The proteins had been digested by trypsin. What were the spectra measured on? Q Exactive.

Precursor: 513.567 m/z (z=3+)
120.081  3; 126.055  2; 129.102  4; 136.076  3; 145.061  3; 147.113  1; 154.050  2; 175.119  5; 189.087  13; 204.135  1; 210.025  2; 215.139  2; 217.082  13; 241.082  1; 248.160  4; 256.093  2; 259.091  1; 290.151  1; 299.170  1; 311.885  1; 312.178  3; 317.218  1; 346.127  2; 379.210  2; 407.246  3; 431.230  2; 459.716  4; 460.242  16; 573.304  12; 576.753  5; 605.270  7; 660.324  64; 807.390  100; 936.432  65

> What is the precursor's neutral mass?
Subtract 1.00728 from the m/z and multiply the result by 3: 1537.679 Da.

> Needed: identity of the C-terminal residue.
Arginine (R).

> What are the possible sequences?
SEIGSEEFSNFHR
Confidence in the match: very strong, 99%
Alternative assignments: -

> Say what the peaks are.
120.081 is immonium F, 145.061 is internal GS, 175.119 is y1, 189.087 is a2, 217.082 is b2, 241.082 is internal EE-H2O, 259.091 is internal EE, 312.178 is y2, 346.127 is internal SEE, 459.716 is y7-H2O++, 576.753 is y9++, 605.270 is y10++, 660.324 is y5, 807.390 is y6, 936.432 is y7

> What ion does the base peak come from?
The ion at m/z 807.390 is y6, corresponding to the last 6 residues (FSNFHR), charge 1+.